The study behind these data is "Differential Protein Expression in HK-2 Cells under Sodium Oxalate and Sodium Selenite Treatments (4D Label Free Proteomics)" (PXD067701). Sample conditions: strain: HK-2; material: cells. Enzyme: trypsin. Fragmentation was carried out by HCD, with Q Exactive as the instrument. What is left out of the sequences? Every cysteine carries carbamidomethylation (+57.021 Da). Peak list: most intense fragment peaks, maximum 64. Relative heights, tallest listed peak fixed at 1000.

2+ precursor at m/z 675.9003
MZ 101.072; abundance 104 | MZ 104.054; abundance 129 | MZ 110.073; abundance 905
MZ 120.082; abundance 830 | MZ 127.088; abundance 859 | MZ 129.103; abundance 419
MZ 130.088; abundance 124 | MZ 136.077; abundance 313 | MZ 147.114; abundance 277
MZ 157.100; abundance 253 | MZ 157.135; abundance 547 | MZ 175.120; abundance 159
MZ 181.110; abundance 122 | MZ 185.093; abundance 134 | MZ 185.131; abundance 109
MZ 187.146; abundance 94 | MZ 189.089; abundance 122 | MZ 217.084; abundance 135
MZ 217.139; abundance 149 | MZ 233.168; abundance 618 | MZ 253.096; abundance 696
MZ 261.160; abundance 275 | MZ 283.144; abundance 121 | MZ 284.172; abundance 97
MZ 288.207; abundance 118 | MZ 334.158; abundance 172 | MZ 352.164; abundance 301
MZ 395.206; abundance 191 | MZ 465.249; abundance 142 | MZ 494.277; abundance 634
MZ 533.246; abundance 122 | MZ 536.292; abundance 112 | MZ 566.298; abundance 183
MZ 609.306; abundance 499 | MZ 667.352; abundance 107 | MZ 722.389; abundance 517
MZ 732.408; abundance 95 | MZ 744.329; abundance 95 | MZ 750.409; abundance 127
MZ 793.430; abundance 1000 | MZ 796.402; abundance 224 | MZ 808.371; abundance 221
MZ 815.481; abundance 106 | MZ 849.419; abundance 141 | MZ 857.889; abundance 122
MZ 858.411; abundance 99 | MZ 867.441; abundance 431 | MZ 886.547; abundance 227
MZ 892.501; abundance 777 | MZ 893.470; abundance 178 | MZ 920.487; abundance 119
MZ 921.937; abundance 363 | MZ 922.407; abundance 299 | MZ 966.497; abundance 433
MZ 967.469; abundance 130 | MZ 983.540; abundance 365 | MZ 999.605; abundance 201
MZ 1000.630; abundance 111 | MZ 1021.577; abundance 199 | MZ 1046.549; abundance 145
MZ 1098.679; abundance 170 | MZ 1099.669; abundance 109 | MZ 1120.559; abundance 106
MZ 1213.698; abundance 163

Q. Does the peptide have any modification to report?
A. No modification to report.

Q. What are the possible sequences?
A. HDVLATLLNNLK (high)

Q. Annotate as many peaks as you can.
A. immonium H (110.073) | b2 (253.096) | y1-H2O (129.103) | b3 (352.164) | y1 (147.114) | y8 (886.547) | y9 (999.605) | b3-H2O (334.158) | y10 (1098.679) | y11 (1213.698) | b4 (465.249) | b7 (750.409) | y1-NH3 (130.088) | b5 (536.292) | b7-H2O (732.408)